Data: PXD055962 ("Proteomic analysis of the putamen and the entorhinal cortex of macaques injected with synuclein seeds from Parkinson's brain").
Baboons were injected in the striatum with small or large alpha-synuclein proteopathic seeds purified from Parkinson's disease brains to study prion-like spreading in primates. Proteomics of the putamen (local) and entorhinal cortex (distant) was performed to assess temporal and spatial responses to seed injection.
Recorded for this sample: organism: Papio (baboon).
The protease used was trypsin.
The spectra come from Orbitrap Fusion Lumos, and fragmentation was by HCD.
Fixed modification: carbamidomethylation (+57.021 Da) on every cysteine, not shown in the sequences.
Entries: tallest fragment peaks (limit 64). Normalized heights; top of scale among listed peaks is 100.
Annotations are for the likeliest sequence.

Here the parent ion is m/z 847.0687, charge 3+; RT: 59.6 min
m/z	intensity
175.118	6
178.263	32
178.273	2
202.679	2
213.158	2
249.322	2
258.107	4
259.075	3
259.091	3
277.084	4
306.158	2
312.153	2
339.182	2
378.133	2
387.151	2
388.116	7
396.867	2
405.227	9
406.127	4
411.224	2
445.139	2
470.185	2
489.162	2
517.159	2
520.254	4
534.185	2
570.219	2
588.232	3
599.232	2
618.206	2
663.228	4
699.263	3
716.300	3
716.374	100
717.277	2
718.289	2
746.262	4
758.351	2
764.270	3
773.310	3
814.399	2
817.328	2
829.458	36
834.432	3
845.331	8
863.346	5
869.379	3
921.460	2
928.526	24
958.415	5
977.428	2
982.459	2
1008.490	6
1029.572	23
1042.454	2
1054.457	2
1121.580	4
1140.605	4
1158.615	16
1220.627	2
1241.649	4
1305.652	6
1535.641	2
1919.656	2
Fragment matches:
| m/z | ion |
|---|---|
| 387.151 | b6^2+ |
| 773.310 | b6 |
| 834.432 | y9 |
| 921.460 | y10 |
| 1008.490 | y11 |
| 1042.454 | b9-H2O |
| 1121.580 | y12 |
| 1220.627 | y13 |
First choice: YEHDDIVSTVCVLSSGTQAVSGSK
ID confidence: 0.90
Modified residues: only the fixed ones; Formula: C106H171N29O41S; Calculated monoisotopic mass: 2538.1908 Da; Intensity explained: 6%; From protein: Methylosome protein WDR77 (WDR77, A0A096N059); Order not fixed by the main ion series: Y1-I6, V7-C11, G16-K24